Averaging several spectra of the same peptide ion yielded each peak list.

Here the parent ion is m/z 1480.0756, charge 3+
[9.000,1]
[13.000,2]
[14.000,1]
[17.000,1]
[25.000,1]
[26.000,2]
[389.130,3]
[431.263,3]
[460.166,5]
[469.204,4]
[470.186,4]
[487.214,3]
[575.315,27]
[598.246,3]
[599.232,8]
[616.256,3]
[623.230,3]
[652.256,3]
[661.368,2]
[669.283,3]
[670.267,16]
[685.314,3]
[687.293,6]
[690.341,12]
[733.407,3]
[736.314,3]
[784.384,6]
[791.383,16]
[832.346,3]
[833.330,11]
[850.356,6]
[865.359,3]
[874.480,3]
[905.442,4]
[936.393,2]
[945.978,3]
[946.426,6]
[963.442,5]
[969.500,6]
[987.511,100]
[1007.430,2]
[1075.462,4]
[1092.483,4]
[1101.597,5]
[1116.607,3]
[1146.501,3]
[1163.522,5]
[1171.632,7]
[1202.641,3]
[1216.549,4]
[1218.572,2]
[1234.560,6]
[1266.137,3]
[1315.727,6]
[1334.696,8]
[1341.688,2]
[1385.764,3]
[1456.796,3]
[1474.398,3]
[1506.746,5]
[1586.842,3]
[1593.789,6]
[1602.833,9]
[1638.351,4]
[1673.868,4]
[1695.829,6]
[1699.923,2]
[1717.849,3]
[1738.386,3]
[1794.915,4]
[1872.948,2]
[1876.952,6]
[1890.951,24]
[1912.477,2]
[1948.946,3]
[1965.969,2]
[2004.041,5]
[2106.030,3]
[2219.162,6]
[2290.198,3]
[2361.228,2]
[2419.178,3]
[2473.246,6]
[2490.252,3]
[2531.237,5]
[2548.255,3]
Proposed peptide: QVSGDEAYLEAAPLAELHAPAGMILPVTSGDYAIPVTN(deam)GSGAVGK
Estimated confidence: 90%
Modified residues: deamidation on N38
Elemental formula: C196H309N49O66S
Matched intensity: 77%
Source protein: Outer membrane protein assembly factor BamC (bamC, P0A903)
Residues whose order the peaks leave open: Q1-V2, S3-D5, P13-A19, P20-I24, P26-T28, G30-D31, A33-I34, P35-V36, G39-S40, G41-K45
Fragment annotation: 389.130 internal SGDE, 431.263 y5, 469.204 b5-H2O, 470.186 b5-NH3, 487.214 b5, 575.315 y7, 598.246 b6-H2O, 599.232 b6-NH3, 616.256 b6, 661.368 internal PLAELH, 669.283 b7-H2O, 670.267 b7-NH3, 687.293 b7, 690.341 y8, 791.383 y9, 832.346 b8-H2O, 833.330 b8-NH3, 850.356 b8, 945.978 y20++, 946.426 b9-NH3, 963.442 b9, 969.500 y11-H2O, 987.511 y11, 1075.462 b10-NH3, 1092.483 b10, 1146.501 b11-NH3, 1163.522 b11, 1171.632 y13, 1216.549 b12-H2O, 1234.560 b12, 1266.137 b25-NH3++, 1334.696 y14, 1474.398 p-NH3+++, 1506.746 y16, 1593.789 y17, 1602.833 y33++, 1638.351 y34++, 1673.868 y35++, 1717.849 b34-NH3++, 1738.386 y36++, 1794.915 y37++, 1872.948 y20-H2O, 1890.951 y20, 1948.946 b19-NH3, 1965.969 b19, 2004.041 y21, 2106.030 y43++, 2473.246 y26, 2531.237 b25-NH3, 2548.255 b25

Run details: Organism(s): Escherichia coli. Ions fragmented via HCD.